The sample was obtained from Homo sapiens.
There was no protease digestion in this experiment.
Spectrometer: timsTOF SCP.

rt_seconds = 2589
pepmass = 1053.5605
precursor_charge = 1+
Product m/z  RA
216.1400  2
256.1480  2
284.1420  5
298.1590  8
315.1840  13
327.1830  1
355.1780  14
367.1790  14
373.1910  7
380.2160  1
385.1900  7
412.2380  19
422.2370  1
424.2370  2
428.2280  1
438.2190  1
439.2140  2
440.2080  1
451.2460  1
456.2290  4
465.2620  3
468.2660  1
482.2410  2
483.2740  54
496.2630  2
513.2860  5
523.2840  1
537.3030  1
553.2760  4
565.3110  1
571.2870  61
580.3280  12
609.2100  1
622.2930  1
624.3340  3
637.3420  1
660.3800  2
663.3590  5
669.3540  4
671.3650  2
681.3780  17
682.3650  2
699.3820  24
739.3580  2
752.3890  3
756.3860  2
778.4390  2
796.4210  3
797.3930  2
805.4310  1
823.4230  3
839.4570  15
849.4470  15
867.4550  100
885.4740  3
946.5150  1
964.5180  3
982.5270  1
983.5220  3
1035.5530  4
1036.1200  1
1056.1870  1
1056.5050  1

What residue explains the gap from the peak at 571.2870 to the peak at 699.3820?
Gap 128.0950: lysine (K), residue mass 128.0950.

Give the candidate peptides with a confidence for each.
APWKPTWPA (confidence 99%)

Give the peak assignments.
256.1480,internal PW-CO
284.1420,internal PW
315.1840,internal WK
327.1830,a3
355.1780,b3
367.1790,internal PTW-H2O
373.1910,y3
385.1900,internal PTW
412.2380,internal PWK
456.2290,y4-H2O
465.2620,b4-H2O
482.2410,internal PTWP
483.2740,b4
513.2860,internal WKPT
553.2760,y5-H2O
571.2870,y5
580.3280,b5
663.3590,b6-H2O
681.3780,b6
682.3650,y6-NH3
699.3820,y6
796.4210,internal PWKPTW
839.4570,a7
849.4470,b7-H2O
867.4550,b7
885.4740,y7
946.5150,b8-H2O
964.5180,b8
982.5270,y8
1035.5530,prec-H2O

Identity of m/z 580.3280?
Peak m/z 580.3280 -> b5: the first 5 residues (APWKP), charge 1+.

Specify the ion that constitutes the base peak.
The peak at m/z 867.4550 is b7: the first 7 residues (APWKPTW), charge 1+.

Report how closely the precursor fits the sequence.
A theoretical m/z of 1053.5516 puts the error at +8.4 ppm.